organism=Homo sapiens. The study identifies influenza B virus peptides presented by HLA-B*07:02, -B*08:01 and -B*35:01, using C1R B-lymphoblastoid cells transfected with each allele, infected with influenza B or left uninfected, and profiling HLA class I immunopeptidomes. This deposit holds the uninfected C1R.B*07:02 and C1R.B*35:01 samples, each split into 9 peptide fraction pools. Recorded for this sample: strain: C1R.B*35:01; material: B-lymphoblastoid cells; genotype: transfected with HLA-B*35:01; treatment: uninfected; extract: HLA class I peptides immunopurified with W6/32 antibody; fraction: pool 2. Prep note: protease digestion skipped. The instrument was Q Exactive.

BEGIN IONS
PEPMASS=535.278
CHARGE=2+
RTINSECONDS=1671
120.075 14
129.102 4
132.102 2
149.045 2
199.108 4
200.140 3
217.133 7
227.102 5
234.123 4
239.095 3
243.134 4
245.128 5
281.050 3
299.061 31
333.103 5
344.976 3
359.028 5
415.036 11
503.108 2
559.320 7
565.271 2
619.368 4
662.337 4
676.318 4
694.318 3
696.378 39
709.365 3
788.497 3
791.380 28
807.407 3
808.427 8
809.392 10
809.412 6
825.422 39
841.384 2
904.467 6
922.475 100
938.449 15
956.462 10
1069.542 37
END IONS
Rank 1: FPEHRAAEI
Match confidence: 0.99
Alternatives: n/a
Mods: none | Theoretical neutral mass: 1068.5352 Da | Explained intensity: 63% | Cleavages seen: 6 of 8 | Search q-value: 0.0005 | Order taken from the database: R5-A7
Peak assignments: y1 (132.102); y5 (559.320); y6 (696.378); y7 (825.422); y8 (922.475); b2 (245.128); b7 (809.412); b8 (938.449); y2-H2O (243.134); y7-H2O (807.407); y8-H2O (904.467); a2 (217.133); precursor (1069.542); int(PE-CO) (199.108); int(PE) (227.102); int(PEHRAA) (662.337)